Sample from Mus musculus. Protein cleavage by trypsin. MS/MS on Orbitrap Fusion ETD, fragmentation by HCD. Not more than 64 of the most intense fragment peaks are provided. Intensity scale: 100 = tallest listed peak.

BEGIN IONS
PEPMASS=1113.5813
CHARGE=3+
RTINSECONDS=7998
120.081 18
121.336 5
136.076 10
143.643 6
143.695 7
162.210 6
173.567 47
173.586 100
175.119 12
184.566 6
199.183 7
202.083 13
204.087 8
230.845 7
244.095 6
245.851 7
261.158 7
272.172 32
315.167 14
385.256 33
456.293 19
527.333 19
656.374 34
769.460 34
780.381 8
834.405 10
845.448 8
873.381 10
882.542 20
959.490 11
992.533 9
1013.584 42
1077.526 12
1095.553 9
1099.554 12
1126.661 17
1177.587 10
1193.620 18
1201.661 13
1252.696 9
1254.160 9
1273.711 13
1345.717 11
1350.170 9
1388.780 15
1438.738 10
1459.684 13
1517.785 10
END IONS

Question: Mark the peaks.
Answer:
1013.584 → y9
769.460 → y7
656.374 → y6
385.256 → y3
272.172 → y2
882.542 → y8
527.333 → y5
456.293 → y4
120.081 → imm(F)
1193.620 → b10
1126.661 → y10
315.167 → b3
202.083 → b2
1077.526 → b9-NH3
175.119 → y1
136.076 → imm(Y)
834.405 → b7
261.158 → internal-FL
244.095 → internal-NE

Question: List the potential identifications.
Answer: SNLINEYFLVGVTEELEDFIMLLEAALPR
How sure: 0.99

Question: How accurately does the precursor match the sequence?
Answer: Against the calculated m/z of 1113.5791, the error is +1.9 ppm.

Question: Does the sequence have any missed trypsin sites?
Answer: There are none.

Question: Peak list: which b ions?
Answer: b2, b3, b7 and b10.

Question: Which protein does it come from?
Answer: Heparan sulfate 2-O-sulfotransferase 1 (Hs2st1, Q8R3H7), residues 242 to 270.